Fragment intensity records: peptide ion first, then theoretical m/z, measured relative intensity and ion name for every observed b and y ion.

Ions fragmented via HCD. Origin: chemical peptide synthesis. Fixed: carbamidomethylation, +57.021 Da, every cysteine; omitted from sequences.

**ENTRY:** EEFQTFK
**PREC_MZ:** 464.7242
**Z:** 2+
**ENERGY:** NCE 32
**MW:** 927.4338
|m/z|RelativeIntensity|annotation|
|---:|---:|---:|
|147.113|0.75|y1|
|259.092|0.09|b2|
|294.181|0.64|y2|
|335.682|0.14|y5^2+|
|395.229|1.00|y3|
|400.203|0.03|y6^2+|
|523.287|0.34|y4|
|670.356|0.80|y5|
|799.398|0.11|y6|
END

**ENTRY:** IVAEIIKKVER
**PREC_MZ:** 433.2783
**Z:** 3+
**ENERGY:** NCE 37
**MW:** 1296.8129
|m/z|RelativeIntensity|annotation|
|---:|---:|---:|
|175.119|0.37|y1|
|213.160|0.12|b2|
|266.166|0.01|y4^2+|
|284.197|0.02|b3|
|304.162|0.09|y2|
|330.214|0.16|y5^2+|
|386.756|0.17|y6^2+|
|403.230|0.27|y3|
|413.239|0.07|b4|
|443.298|0.21|y7^2+|
|507.819|0.15|y8^2+|
|526.324|0.01|b5|
|531.325|0.78|y4|
|543.338|0.42|y9^2+|
|592.872|0.11|y10^2+|
|639.408|0.03|b6|
|659.420|1.00|y5|
|772.504|0.75|y6|
|885.588|0.25|y7|
|1014.631|0.12|y8|
|1085.668|0.04|y9|
END

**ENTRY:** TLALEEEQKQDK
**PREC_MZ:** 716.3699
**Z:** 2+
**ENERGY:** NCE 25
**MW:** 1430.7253
|m/z|RelativeIntensity|annotation|
|---:|---:|---:|
|147.113|0.12|y1|
|215.139|0.45|b2|
|262.140|0.14|y2|
|286.176|0.55|b3|
|390.198|0.11|y3|
|399.260|0.11|b4|
|452.722|0.01|y7^2+|
|517.243|0.04|y8^2+|
|518.293|0.10|y4|
|528.303|0.07|b5|
|573.786|0.29|y9^2+|
|585.804|0.01|b10^2+|
|609.304|1.00|y10^2+|
|643.317|0.03|b11^2+|
|646.352|0.11|y5|
|657.345|0.04|b6|
|665.846|0.12|y11^2+|
|775.394|0.12|y6|
|786.388|0.04|b7|
|904.437|0.22|y7|
|914.447|0.03|b8|
|1033.480|0.29|y8|
|1042.542|0.02|b9|
|1146.564|0.17|y9|
|1170.600|0.04|b10|
|1217.601|0.25|y10|
|1285.627|0.08|b11|
END

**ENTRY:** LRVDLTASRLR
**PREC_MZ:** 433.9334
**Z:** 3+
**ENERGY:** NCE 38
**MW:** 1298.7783
|m/z|RelativeIntensity|annotation|
|---:|---:|---:|
|175.119|0.57|y1|
|222.656|0.03|y3^2+|
|242.648|0.13|b4^2+|
|266.172|0.05|y4^2+|
|270.192|0.19|b2|
|288.203|0.18|y2|
|299.190|0.01|b5^2+|
|301.690|0.08|y5^2+|
|349.713|0.03|b6^2+|
|352.214|0.11|y6^2+|
|369.261|0.04|b3|
|408.756|0.81|y7^2+|
|444.304|0.01|y3|
|466.270|0.20|y8^2+|
|484.288|1.00|b4|
|506.799|0.13|b9^2+|
|515.804|0.36|y9^2+|
|531.336|0.04|y4|
|563.341|0.02|b10^2+|
|597.372|0.20|b5|
|602.373|0.05|y5|
|698.420|0.05|b6|
|703.421|0.03|y6|
|769.457|0.02|b7|
|816.505|0.01|y7|
|856.489|0.01|b8|
|931.532|0.01|y8|
END

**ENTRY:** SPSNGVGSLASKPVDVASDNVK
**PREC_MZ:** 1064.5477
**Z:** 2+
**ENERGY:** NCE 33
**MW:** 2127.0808
|m/z|RelativeIntensity|annotation|
|---:|---:|---:|
|147.113|0.11|y1|
|185.092|0.18|b2|
|246.181|0.08|y2|
|272.124|0.05|b3|
|360.224|0.26|y3|
|386.167|0.09|b4|
|443.188|0.25|b5|
|475.251|0.11|y4|
|542.257|0.16|b6|
|562.283|0.23|y5|
|599.278|0.04|b7|
|633.320|0.31|y6|
|686.310|0.04|b8|
|732.389|0.31|y7|
|847.416|0.17|y8|
|870.432|0.08|b10|
|871.968|0.05|y18^2+|
|928.989|0.05|y19^2+|
|946.484|0.05|y9|
|957.464|0.06|b11|
|972.505|0.04|y20^2+|
|1021.032|0.05|y21^2+|
|1043.537|1.00|y10|
|1085.559|0.11|b12|
|1171.632|0.19|y11|
|1258.664|0.26|y12|
|1329.701|0.25|y13|
|1396.707|0.07|b15|
|1442.785|0.11|y14|
|1529.817|0.06|y15|
|1586.838|0.19|y16|
END

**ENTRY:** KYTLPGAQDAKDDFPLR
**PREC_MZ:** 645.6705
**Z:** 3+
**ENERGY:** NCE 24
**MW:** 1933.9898
|m/z|RelativeIntensity|annotation|
|---:|---:|---:|
|175.119|0.05|y1|
|292.166|0.09|b2|
|385.256|0.03|y3|
|393.213|0.03|b3|
|445.740|0.05|y7^2+|
|481.259|0.19|y8^2+|
|506.297|0.13|b4|
|532.324|0.20|y4|
|538.772|0.03|y9^2+|
|644.830|0.03|b12^2+|
|647.351|0.06|y5|
|666.831|0.04|y12^2+|
|702.344|0.08|b13^2+|
|715.357|1.00|y13^2+|
|731.409|0.02|b7|
|762.378|0.15|y6|
|771.899|0.18|y14^2+|
|775.878|0.02|b14^2+|
|822.423|0.38|y15^2+|
|890.473|0.05|y7|
|903.955|0.42|y16^2+|
|961.510|0.03|y8|
|974.494|0.09|b9|
|1045.531|0.02|b10|
|1076.537|0.03|y9|
END

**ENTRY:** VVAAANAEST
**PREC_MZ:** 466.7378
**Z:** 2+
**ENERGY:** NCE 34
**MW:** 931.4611
|m/z|RelativeIntensity|annotation|
|---:|---:|---:|
|120.066|1.00|y1|
|199.144|0.36|b2|
|207.098|0.49|y2|
|270.181|0.18|b3|
|412.255|0.09|b5|
|526.298|0.17|b6|
|597.336|0.10|b7|
|813.410|0.20|b9|
END

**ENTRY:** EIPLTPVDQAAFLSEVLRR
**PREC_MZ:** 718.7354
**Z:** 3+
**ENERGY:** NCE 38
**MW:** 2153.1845
|m/z|RelativeIntensity|annotation|
|---:|---:|---:|
|175.119|0.17|y1|
|243.134|0.06|b2|
|543.373|0.02|y4|
|545.822|0.02|y9^2+|
|581.341|0.04|y10^2+|
|645.370|0.46|y11^2+|
|702.883|0.23|y12^2+|
|752.418|0.12|y13^2+|
|759.447|0.03|y6|
|800.944|1.00|y14^2+|
|851.468|0.33|y15^2+|
|908.010|0.14|y16^2+|
|956.536|0.21|y17^2+|
|1090.637|0.03|y9|
|1161.674|0.01|y10|
END